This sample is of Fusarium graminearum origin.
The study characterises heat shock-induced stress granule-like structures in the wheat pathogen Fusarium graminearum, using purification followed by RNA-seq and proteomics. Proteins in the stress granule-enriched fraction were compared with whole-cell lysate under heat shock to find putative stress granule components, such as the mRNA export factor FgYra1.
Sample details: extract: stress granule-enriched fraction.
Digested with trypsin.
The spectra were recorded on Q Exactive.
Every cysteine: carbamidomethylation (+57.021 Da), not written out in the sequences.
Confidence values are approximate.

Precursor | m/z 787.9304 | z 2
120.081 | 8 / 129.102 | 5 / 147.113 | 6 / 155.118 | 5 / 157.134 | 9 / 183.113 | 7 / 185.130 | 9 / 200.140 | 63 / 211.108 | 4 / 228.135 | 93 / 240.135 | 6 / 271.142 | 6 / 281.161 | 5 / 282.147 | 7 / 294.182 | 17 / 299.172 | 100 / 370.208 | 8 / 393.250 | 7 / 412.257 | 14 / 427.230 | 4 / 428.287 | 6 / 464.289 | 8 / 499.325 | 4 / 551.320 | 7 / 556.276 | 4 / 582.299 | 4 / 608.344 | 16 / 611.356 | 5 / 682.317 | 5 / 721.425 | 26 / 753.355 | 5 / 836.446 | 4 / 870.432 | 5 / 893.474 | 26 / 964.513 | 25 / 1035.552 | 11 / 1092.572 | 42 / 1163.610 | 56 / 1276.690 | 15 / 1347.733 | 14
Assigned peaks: 147.113 -> y1 +K, 294.182 -> y2 +F, 393.250 -> y3 +V, 464.289 -> y4 +A, 551.320 -> y5 +S, 608.344 -> y6 +G, 721.425 -> y7 +L, 836.446 -> y8 +D, 893.474 -> y9 +G, 964.513 -> y10 +A, 1035.552 -> y11 +A, 1092.572 -> y12 +G, 1163.610 -> y13 +A, 1276.690 -> y14 +I, 1347.733 -> y15 +A, 228.135 -> b2 +NI, 299.172 -> b3 +A, 412.257 -> b4 +I, 611.356 -> b7 +AGA, 129.102 -> y1-H2O, 211.108 -> b2-NH3, 281.161 -> b3-H2O, 282.147 -> b3-NH3, 200.140 -> a2, 157.134 -> internal IA-CO, 185.130 -> internal IA, 271.142 -> internal AGAA, 120.081 -> imm F
Proposed sequence: NIAIAGAAGDLGSAVFK
How sure: 99%
Elemental formula: C70H115N19O22
Calculated monoisotopic mass: 1573.8464 Da
Precursor mass error: -0.1 ppm
Matched intensity: 91%
Backbone bonds with an ion: 15 of 16
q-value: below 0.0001
Neutral mass: 1573.846 Da